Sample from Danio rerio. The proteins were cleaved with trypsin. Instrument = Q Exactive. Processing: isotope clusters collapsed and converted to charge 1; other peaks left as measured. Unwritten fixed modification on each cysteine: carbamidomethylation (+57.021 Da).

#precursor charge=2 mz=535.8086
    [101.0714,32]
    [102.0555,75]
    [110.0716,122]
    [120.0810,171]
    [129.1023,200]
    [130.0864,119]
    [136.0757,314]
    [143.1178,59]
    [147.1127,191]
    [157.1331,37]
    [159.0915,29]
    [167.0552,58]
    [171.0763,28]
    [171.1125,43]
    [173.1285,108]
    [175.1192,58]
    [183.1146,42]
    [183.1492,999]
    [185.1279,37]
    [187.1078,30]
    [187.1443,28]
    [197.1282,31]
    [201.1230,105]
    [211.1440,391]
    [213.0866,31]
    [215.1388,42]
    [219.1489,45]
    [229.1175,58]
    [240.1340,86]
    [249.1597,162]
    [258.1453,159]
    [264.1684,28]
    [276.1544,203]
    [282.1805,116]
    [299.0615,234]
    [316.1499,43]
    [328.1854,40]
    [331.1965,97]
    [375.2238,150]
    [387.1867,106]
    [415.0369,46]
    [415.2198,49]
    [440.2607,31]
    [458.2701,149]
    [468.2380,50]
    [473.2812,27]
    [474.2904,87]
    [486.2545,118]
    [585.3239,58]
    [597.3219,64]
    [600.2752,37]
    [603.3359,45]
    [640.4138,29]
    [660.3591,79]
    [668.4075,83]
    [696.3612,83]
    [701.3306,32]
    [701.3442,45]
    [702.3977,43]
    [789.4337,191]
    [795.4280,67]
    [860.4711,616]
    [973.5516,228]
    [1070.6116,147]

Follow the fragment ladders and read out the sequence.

With a charge of 2+, the precursor at m/z 535.8086 amounts to 1069.603 Da as a neutral molecule.

y ladder, read from the C-terminal end, beginning with water plus a proton (19.018):
y1 147.1127: +128.0949 = K
y2 276.1544: +129.0417 = E
y3 375.2238: +99.0694 = V
y4 474.2904: +99.0666 = V
y5 603.3359: +129.0455 = E
y6 702.3977: +99.0618 = V
y7 789.4337: +87.0360 = S
y8 860.4711: +71.0374 = A
y9 973.5516: +113.0805 = L/I
Intact peptide (MH+) less the final y ion: 97.06 = P

The b series is read from the N-terminus and starts from a proton (1.007):
b2 211.1440: +210.1367 = possibly L/I + P (order not shown)
b3 282.1805: +71.0365 = A
b ion 597.3219: +315.1414 = possibly E + W (order not shown)

The matching sequence is PLASVEVVEK, which has a calculated mass of 1069.602 Da. The masses do not tell L from I, so that choice is not read from the ladders.

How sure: near certain
Annotation: imm. E 102.06 | y1-H2O 129.10 | y1-NH3 130.09 | y1 147.11 | int(LA-CO) 157.13 | a2 183.15 | int(LA) 185.13 | int(SV) 187.11 | int(VE-CO) 201.12 | b2 211.14 | int(VE) 229.12 | y2-H2O 258.15 | b3-H2O 264.17 | y2 276.15 | b3 282.18 | int(SVE) 316.15 | int(VEV) 328.19 | y3 375.22 | int(ASVE) 387.19 | int(SVEV) 415.22 | y4 474.29 | y5-H2O 585.32 | b6 597.32 | y5 603.34 | y6 702.40 | y7 789.43 | y8 860.47 | y9 973.55 | prec 1070.61